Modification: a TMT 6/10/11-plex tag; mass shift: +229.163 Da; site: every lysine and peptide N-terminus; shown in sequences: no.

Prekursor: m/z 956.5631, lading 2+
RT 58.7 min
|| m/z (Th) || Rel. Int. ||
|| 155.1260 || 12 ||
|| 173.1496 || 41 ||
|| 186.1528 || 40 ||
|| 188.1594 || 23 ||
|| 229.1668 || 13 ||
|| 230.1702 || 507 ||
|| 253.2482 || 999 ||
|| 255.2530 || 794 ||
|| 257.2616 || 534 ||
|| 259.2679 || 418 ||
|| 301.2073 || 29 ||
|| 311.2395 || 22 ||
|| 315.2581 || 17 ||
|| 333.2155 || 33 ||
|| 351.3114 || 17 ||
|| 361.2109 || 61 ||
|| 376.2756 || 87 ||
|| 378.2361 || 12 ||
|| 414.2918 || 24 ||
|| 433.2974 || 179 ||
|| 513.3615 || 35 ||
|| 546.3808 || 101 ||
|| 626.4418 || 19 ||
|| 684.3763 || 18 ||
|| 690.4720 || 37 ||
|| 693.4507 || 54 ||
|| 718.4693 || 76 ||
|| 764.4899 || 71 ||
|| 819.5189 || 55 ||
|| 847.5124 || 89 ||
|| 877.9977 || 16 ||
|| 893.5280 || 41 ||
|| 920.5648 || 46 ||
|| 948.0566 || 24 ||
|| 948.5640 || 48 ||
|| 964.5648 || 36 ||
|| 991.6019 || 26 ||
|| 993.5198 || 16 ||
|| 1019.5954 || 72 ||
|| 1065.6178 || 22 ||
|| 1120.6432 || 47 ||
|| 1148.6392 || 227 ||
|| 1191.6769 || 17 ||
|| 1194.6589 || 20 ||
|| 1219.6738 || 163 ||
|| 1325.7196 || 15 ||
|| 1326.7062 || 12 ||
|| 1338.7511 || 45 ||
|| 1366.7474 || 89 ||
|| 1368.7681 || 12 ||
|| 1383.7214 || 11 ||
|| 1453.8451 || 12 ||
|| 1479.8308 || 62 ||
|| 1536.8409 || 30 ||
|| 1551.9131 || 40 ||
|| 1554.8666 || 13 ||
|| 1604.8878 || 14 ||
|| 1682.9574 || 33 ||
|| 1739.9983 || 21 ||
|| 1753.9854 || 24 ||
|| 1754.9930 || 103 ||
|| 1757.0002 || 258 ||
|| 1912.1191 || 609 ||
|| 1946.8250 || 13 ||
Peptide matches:
1) MKETAEAFLGK [0.99]
Modified residues: only the fixed ones; Formula: C78[13C]12H149N16[15N]3O23S; Theoretical neutral mass: 1911.1108 Da; Mass error: +0.4 ppm; Intensity explained: 45%; Bond coverage: 10 of 10; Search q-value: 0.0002; Measured neutral mass: 1911.112 Da
Peaks accounted for: 230.17 (cleaved tag), 333.22 (a1), 361.21 (b1), 376.28 (y1), 433.30 (y2), 546.38 (y3), 690.47 (a2), 693.45 (y4), 718.47 (b2), 764.49 (y5), 819.52 (a3), 847.51 (b3), 893.53 (y6), 920.56 (a4), 948.06 (precursor-NH3^2), 948.56 (b4), 964.56 (y7), 991.60 (a5), 1019.60 (b5), 1065.62 (y8), 1120.64 (a6), 1148.64 (b6), 1191.68 (a7), 1194.66 (y9), 1219.67 (b7), 1338.75 (a8), 1366.75 (b8), 1479.83 (b9), 1536.84 (b10), 1551.91 (y10), 1912.12 (precursor)

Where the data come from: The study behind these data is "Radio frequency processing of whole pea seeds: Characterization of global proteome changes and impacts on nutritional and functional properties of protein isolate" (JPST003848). This one is from Lathyrus oleraceus subsp. oleraceus. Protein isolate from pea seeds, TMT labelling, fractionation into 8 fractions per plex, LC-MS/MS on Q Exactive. Experimental condition: material: seed protein isolate. Digestion was done with trypsin. MS used: Q Exactive.